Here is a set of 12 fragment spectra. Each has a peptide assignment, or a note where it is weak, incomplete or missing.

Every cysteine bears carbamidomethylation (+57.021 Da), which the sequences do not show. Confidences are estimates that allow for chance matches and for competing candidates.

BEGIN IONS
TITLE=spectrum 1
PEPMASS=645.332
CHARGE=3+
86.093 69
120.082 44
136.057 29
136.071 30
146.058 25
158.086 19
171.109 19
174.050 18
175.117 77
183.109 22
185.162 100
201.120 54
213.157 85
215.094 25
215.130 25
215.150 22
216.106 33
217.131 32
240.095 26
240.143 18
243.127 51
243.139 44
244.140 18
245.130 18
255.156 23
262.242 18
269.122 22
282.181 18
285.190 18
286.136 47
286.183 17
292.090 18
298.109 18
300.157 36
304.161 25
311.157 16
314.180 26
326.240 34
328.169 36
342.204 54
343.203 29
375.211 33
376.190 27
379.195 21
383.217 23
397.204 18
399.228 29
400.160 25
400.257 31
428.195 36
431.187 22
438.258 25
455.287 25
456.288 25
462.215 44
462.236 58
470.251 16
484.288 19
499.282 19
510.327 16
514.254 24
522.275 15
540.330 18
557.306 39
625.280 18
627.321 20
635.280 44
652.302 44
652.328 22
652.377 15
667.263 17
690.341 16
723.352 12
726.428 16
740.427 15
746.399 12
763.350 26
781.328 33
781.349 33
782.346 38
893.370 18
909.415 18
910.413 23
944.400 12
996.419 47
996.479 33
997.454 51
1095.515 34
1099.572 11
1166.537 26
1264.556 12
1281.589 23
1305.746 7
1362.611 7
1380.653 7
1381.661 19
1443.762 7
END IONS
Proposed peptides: {"LVLEVVDAVSQEW(+3.99)SAER": "good, 90%"}
Assigned peaks:
185.162 a2
213.157 b2
175.117 y1
462.236 y4
342.204 internal VLE
996.419 y8
635.280 y5-NH3
652.302 y5
1095.515 y9
326.240 b3
781.349 y6
1166.537 y10
763.350 y6-H2O
304.161 y2
455.287 b4
1281.589 y11
909.415 y7
1264.556 y11-NH3
1380.653 y12
1362.611 y12-H2O

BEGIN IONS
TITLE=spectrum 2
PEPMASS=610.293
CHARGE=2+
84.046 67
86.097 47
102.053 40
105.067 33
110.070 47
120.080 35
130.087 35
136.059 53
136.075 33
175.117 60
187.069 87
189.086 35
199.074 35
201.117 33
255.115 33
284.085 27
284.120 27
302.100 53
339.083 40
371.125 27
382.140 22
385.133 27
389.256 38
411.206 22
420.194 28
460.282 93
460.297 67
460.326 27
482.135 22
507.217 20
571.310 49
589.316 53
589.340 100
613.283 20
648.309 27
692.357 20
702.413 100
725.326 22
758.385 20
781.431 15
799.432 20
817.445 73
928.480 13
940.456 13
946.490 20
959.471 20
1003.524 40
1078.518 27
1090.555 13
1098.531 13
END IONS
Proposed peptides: {"ESGEDLEATIR": "firm, 99%"}
Assigned peaks:
589.340 y5
702.413 y6
460.282 y4
817.445 y7
84.046 imm E-H2O
175.117 y1
302.100 internal GED
571.310 y5-H2O
86.097 imm L/I
1003.524 y9
389.256 y3
199.074 b2-H2O
189.086 a2
385.133 b4-H2O
799.432 y7-H2O
946.490 y8
928.480 y8-H2O
1090.555 y10

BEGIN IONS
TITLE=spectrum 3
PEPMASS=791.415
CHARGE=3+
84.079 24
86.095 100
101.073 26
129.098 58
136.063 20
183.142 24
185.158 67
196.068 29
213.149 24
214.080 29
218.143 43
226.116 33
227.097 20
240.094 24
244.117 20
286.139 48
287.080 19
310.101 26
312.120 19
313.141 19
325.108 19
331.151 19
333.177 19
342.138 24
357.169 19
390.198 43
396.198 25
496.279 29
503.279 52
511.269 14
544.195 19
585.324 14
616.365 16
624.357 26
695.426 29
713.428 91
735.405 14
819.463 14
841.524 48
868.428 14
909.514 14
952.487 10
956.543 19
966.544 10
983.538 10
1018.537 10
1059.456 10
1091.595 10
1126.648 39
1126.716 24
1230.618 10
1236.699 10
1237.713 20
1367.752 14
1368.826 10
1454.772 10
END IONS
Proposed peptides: {"VIGCSEQSGSIQGLDKPILGDAK": "good, 90%"}
Assigned peaks:
86.095 imm L/I
713.428 y7
503.279 y5
286.139 internal GLD
841.524 y8
390.198 y4
1126.648 y11
496.279 internal PILGD
101.073 imm Q
333.177 y3
956.543 y9
616.365 y6
1236.699 y12-H2O

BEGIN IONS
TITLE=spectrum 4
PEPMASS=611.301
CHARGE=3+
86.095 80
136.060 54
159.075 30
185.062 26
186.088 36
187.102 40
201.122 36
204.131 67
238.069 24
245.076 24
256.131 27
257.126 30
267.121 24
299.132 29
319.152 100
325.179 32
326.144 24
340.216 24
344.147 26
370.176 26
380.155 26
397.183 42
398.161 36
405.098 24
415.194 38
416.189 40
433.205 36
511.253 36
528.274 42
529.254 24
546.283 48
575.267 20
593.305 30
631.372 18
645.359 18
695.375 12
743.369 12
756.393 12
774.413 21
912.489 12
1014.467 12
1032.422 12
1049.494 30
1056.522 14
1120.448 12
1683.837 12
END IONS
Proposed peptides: {"SAANAIIAACDEVLNN(+0.98)GK": "good, 85%"}
Assigned peaks:
86.095 imm L/I
204.131 y2
546.283 y5
397.183 b5-H2O
528.274 b6
415.194 b5
186.088 internal AN
433.205 y4
511.253 b6-NH3
398.161 b5-NH3
257.126 internal AAN
159.075 b2
529.254 y5-NH3
245.076 internal DE
326.144 b4-H2O
774.413 y7
645.359 y6
756.393 y7-H2O
695.375 b8-NH3
1032.422 y9-NH3

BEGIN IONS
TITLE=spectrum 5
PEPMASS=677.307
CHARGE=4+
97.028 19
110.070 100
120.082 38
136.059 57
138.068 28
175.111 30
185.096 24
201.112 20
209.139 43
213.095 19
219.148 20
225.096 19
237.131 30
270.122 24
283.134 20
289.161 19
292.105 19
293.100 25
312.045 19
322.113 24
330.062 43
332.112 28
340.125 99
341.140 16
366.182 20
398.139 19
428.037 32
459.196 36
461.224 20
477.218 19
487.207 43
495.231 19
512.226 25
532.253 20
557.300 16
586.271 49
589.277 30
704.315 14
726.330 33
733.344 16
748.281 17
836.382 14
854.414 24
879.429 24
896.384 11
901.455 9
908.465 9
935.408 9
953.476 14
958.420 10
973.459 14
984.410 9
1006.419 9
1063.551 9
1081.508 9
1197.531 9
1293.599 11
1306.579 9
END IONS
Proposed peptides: {"DSHFVFYNNTTSPDGAVQHQGDNR": "good, 90%"}
Assigned peaks:
110.070 imm H
340.125 b3
586.271 b5
120.082 imm F
726.330 y6
589.277 y5
322.113 b3-H2O
532.253 y10-H2O++
289.161 y2
733.344 b6
836.382 y7-H2O
896.384 b7
1293.599 y12
1081.508 y10

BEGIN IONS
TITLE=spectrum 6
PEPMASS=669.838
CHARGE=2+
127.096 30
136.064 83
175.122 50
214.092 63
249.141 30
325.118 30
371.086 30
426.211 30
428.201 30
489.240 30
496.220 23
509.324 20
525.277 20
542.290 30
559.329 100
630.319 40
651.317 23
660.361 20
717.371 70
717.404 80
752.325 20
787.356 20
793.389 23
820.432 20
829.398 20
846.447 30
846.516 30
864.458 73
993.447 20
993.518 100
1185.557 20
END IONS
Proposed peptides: {"GSSIEFGTPSTVR selected as M+1": "good, 90%"}
Assigned peaks:
559.329 y5
993.518 y9
717.404 y7
175.122 y1

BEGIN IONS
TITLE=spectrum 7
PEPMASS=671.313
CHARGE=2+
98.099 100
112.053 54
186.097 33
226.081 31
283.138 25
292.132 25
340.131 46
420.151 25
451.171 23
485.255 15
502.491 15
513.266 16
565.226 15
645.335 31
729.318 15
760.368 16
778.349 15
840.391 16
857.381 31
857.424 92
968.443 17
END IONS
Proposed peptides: {"GGQGGQPDGGQQQK": "tentative, 60%"}
Assigned peaks:
857.424 y8
340.131 b5-NH3
226.081 b3-NH3
645.335 y6
283.138 internal GQP
968.443 y9-NH3
760.368 y7
840.391 y8-NH3
565.226 b7-NH3

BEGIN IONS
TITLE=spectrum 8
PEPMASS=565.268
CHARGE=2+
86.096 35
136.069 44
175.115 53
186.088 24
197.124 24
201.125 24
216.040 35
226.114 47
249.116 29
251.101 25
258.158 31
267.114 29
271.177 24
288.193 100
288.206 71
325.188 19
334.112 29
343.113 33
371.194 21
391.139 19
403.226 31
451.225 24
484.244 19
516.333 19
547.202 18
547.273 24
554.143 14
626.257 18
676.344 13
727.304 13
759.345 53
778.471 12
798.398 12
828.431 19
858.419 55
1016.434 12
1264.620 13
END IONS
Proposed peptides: {"GDVVY(+79.97)LDLR": "firm, 98%"}
Assigned peaks:
288.206 y2
858.419 y6
759.345 y5
86.096 imm L/I
403.226 y3
271.177 y2-NH3
371.194 b4
727.304 b6

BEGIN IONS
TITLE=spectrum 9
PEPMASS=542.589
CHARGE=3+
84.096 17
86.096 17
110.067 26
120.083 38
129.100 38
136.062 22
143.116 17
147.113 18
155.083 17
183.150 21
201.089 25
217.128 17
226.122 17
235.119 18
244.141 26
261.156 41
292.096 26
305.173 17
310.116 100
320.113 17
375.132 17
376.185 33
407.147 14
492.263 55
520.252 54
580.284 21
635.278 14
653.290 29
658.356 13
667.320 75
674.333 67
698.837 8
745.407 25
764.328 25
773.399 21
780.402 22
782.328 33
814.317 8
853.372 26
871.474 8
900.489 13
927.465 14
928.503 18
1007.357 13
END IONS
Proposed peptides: {"DGHPIPGVAESW(+3.99)DNK": "good, 90%"}
Assigned peaks:
310.116 b3
674.333 b7
520.252 b5
261.156 y2
376.185 y3
782.328 y6
653.290 y5
853.372 y7
201.089 internal AE
745.407 a8
764.328 y6-H2O
773.399 b8
235.119 internal HP
147.113 y1
86.096 imm L/I
155.083 internal PG
635.278 y5-H2O

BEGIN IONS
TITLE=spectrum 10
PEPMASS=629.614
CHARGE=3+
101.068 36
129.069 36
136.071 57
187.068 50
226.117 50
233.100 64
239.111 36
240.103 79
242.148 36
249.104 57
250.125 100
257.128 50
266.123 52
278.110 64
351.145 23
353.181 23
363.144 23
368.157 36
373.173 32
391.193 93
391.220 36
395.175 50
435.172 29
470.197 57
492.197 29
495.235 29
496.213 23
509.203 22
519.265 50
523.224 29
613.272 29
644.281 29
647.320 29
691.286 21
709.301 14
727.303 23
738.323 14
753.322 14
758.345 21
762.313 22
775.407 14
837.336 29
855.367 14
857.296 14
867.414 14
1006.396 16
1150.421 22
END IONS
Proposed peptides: {"NYLQQQAGEGAEQHQDA": "good, 90%"}
Assigned peaks:
391.193 b3
278.110 b2
470.197 y4
187.068 y2-H2O
519.265 b4
647.320 b5
523.224 internal EQHQ
837.336 y8-H2O
727.303 y6
758.345 b6-NH3
709.301 y6-H2O
855.367 y8

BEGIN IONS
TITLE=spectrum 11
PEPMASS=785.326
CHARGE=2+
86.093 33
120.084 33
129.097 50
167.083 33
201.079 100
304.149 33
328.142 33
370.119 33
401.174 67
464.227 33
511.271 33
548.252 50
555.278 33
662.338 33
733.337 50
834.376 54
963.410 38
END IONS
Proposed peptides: {"REDFANETADDSEA": "tentative, 45%"}
Assigned peaks:
401.174 b3
548.252 b4
733.337 b6
963.410 b8
120.084 imm F

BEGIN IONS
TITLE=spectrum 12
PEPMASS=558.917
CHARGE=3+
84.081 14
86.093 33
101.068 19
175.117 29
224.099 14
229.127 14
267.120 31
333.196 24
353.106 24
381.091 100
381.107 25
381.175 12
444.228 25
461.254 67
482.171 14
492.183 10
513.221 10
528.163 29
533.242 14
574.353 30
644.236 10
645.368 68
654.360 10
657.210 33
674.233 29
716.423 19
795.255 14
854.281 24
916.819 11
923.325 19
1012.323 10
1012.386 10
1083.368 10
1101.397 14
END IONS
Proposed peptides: {"Y(+79.97)HFEQSSAAIQSAR": "firm, 99%"}
Assigned peaks:
381.091 b2
645.368 y6
461.254 y4
657.210 b4
175.117 y1
528.163 b3
444.228 y4-NH3
353.106 a2
854.281 b6-H2O
229.127 y2-NH3
1101.397 b9

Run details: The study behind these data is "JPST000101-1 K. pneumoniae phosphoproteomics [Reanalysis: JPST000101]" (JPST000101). The sample comes from Klebsiella pneumoniae. Bacterial proteins digested, phosphopeptides enriched, analysed by LC-MS/MS on a TripleTOF 5600. Cleaved with trypsin. The measurements were made on TripleTOF 5600.